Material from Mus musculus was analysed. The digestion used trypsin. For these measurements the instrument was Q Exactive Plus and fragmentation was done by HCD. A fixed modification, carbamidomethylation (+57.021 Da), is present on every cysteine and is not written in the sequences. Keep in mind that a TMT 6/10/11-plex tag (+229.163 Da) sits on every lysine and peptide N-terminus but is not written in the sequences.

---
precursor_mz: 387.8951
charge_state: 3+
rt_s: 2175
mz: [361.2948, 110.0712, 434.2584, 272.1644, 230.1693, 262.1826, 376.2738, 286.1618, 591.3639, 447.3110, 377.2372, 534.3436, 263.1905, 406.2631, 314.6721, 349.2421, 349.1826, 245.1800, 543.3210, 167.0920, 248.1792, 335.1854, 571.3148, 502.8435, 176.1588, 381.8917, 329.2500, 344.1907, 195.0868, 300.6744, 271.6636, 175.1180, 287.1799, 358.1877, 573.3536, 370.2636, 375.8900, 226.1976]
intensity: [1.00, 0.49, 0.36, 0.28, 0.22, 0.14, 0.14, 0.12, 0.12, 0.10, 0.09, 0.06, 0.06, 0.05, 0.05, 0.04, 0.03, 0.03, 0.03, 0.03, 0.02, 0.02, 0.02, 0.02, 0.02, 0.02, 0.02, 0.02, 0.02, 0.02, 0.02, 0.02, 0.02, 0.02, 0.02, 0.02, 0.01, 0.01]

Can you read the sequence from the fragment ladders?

The 3+ precursor ion, m/z 387.8951, has neutral mass 1160.663 Da.

For the y series, read from the C-terminus and start from water plus a proton (19.018):
y1 376.2738: +357.2560 = K(+229.16)
y2 447.3110: +71.0372 = A
y3 534.3436: +87.0326 = S
y4 591.3639: +57.0203 = G
Final y -> MH+: 570.31 = a gap, not read here

b ladder from the N-terminus, baseline proton = 1.007:
b1 377.2372: +376.2299 = F with the terminal +229.16
b2 434.2584: +57.0212 = G
b3 571.3148: +137.0564 = H

The matching sequence is FGHGSAK, which has a calculated mass of 1160.671 Da.

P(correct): 0.99
Peak assignments:
  376.2738 y(1)
  447.3110 y(2)
  534.3436 y(3)
  591.3639 y(4)
  377.2372 b(1)
  434.2584 b(2)
  571.3148 b(3)
  286.1618 b(3)²⁺
  314.6721 b(4)²⁺
  358.1877 b(5)²⁺
  573.3536 y(4)-H2O
  287.1799 y(4)-H2O²⁺
  349.1826 b(5)-H2O²⁺
  349.2421 a(1)
  406.2631 a(2)
  543.3210 a(3)
  381.8917 prec-H2O³⁺
  167.0920 internal GH-CO
  195.0868 internal GH
  110.0712 imm. H
  230.1693 intact tag